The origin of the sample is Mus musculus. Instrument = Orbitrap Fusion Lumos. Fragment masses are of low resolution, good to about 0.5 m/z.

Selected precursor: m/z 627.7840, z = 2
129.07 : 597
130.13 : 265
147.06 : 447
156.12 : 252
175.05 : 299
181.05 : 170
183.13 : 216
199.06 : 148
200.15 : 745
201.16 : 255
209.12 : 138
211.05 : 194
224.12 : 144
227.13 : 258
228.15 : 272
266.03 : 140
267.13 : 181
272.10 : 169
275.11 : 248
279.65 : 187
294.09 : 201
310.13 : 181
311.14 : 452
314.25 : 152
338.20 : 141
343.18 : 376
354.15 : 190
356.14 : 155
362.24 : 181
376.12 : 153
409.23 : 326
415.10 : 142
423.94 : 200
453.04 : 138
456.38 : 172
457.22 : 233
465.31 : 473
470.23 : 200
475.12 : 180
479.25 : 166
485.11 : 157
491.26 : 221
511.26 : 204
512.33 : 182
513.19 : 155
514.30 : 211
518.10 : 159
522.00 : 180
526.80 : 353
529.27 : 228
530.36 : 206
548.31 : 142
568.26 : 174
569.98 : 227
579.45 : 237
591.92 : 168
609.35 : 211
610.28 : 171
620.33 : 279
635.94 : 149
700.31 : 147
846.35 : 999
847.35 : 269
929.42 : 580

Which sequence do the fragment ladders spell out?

For the precursor at m/z 627.7840 in charge state 2+, the neutral mass is 1253.553 Da.

The y series is read from the C-terminus and starts from water plus a proton (19.018):
y1 147.06: +128.04 = K/Q
y2 275.11: +128.05 = K/Q
y3 362.24: +87.13 = S
y4 491.26: +129.02 = E
y5 620.33: +129.07 = E
y7 846.35: +226.02 = a gap that fits E + P, or L/I + L/I (order open)
Last y ion to MH+: 408.21 = a gap, left open

b series (read from the N-terminus; start 1.007, a proton):
b2 228.15: +227.14 = a gap that fits A + R, or K/Q + V, or L/I + N (order open)
b ion 409.23: +181.08 = a gap, left open

Putting the steps together: [227.14][181.08][226.02]EES(K/Q)(K/Q). This is not a full sequence.

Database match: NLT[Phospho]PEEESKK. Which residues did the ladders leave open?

Gap 227.14 -> NL (227.127)
Gap 181.08 -> T[Phospho] (181.014)
Gap 226.02 -> PE (226.095)
Calculated mass 1253.554 Da; observed 1253.553 Da.

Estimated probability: 0.99
Peak assignments: 129.07 y1-H2O | 147.06 y1 | 200.15 a2 | 211.05 b2-NH3 | 228.15 b2 | 275.11 y2 | 311.14 b3-H3PO4 | 362.24 y3 | 409.23 b3 | 423.94 y7^2 | 465.31 y8-H3PO4^2 | 491.26 y4 | 514.30 y8^2 | 620.33 y5 | 846.35 y7 | 847.35 y7+i | 929.42 y8-H3PO4